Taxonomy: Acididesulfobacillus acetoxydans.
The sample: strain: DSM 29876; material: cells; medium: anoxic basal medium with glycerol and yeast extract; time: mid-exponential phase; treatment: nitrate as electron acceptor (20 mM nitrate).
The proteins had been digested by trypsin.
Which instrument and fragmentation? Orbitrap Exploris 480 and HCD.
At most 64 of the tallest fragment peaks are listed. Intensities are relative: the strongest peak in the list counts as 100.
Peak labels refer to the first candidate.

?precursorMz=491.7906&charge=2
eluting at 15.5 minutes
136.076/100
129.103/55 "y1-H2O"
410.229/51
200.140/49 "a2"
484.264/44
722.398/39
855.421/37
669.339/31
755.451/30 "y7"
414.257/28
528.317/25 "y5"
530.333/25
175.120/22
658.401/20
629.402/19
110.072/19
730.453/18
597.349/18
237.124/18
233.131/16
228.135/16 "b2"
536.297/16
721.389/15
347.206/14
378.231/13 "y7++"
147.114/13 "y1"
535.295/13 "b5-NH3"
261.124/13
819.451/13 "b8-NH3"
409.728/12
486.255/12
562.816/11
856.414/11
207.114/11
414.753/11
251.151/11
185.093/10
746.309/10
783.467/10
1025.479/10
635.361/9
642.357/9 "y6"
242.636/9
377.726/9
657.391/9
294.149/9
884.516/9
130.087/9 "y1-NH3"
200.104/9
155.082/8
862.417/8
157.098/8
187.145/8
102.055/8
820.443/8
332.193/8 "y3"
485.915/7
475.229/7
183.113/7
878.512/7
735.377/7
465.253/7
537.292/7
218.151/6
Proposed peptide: NILNPVGQK (confidence 99%)
Theoretical neutral mass: 981.5607 Da
Intensity explained: 23%
Protein's organism: Acididesulfobacillus acetoxydans
Measured neutral mass: 981.567 Da
Residues the ladder does not order: N1-I2, P5-V6, G7-Q8